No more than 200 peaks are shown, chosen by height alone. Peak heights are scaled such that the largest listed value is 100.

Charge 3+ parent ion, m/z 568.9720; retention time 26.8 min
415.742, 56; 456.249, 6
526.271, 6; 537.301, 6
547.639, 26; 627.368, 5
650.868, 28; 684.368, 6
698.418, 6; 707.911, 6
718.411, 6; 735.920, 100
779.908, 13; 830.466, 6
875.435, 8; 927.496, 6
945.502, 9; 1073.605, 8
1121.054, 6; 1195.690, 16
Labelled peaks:
  830.466 y7
  415.742 y7^2+
  945.502 y8
  1073.605 y9
  537.301 y9^2+
  650.868 y11^2+
  735.920 y13^2+
  875.435 b8
  779.908 b14^2+
  927.496 y8-H2O
  698.418 y12-H2O^2+
  547.639 parent-CH4SO^3+
Rank 1: SM[+15.9949]GINLKDARVEVEK
How sure: 90%
Formula: C71H125N21O25S | Calculated mass: 1703.8876 Da | Order not fixed by the main ion series: S1-M2, G3-I4, N5-L6, A9-E14

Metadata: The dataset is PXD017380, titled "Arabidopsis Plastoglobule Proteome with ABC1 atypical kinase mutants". Species of origin: Arabidopsis thaliana. Proteins were proteolysed with trypsin. The instrument in this experiment was Q Exactive.